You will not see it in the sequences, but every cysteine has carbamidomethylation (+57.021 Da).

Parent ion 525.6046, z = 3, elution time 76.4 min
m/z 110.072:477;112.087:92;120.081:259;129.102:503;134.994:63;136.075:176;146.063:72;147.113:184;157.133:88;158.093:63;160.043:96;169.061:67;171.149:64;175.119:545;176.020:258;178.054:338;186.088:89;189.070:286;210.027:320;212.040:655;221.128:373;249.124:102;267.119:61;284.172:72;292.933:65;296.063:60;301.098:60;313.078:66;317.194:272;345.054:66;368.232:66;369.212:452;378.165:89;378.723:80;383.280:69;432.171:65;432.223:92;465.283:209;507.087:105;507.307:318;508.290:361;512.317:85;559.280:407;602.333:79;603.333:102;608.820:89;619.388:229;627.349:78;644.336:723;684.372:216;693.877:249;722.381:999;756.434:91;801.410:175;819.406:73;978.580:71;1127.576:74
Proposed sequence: MGVALARDESIDAAR (confidence 0.99)
PTMs: none
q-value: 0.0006
Protein's organism: Pseudomonas aeruginosa
Precursor neutral mass: 1573.792 Da
Peak identities:
mz,ion
175.12,y1
317.19,y3
432.22,y4
608.82,y11^2+
644.34,y12^2+
693.88,y13^2+
722.38,y14^2+
189.07,b2
158.09,y1-NH3
112.09,imm R-NH3

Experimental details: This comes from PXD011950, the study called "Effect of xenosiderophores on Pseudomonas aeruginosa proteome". Taxonomy: Pseudomonas aeruginosa PAO1. Experimental condition: strain: PAO1; material: cell lysate; medium: iron-starvation medium. Digest: trypsin. Note that the instrument was Q Exactive.